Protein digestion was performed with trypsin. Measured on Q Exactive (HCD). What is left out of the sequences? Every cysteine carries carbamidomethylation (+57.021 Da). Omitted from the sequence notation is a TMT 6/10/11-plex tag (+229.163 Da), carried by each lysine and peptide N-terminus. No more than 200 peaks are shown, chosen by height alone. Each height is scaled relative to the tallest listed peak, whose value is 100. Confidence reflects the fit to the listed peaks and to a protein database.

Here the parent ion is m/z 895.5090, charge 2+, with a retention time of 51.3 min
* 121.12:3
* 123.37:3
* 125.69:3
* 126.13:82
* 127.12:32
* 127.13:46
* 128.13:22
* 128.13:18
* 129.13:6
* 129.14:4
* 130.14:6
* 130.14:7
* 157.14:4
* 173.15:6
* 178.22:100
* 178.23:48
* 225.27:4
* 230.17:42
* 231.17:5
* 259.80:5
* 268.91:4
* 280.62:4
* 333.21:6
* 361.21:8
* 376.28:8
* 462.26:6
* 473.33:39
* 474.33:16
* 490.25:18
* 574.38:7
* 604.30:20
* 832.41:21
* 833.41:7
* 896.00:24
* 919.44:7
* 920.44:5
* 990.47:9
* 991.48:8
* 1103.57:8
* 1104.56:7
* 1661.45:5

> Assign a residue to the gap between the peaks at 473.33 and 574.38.
The residue mass of threonine (T) is 101.05, which matches the gap of 101.05.

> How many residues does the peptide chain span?
Peptide length = 12 residues.

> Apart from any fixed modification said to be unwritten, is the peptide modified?
None to report.

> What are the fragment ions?
m/z 376.28: y1 +K
m/z 473.33: y2 +P
m/z 574.38: y3 +T
m/z 361.21: b1 +M
m/z 490.25: b2 +E
m/z 604.30: b3 +N
m/z 832.41: b5 +ID
m/z 919.44: b6 +S
m/z 990.47: b7 +A
m/z 1103.57: b8 +I
m/z 333.21: a1
m/z 462.26: a2
m/z 230.17: cleaved tag
m/z 126.13: tag reporter
m/z 127.12: tag reporter
m/z 127.13: tag reporter
m/z 128.13: tag reporter
m/z 128.13: tag reporter
m/z 129.13: tag reporter
m/z 129.14: tag reporter
m/z 130.14: tag reporter
m/z 130.14: tag reporter
m/z 231.17: cleaved tag+i
m/z 474.33: y2+i
m/z 833.41: b5+i
m/z 920.44: b6+i
m/z 991.48: b7+i

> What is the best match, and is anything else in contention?
MENIDSAILTPK
Confidence: 0.99

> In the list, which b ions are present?
b1, b2, b3, b5, b6, b7 and b8.

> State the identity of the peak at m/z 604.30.
The identity of the m/z 604.30 peak is b3: the first 3 residues (MEN), charge 1+.

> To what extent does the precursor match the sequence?
Theoretical m/z = 895.5103, thus error = -1.5 ppm.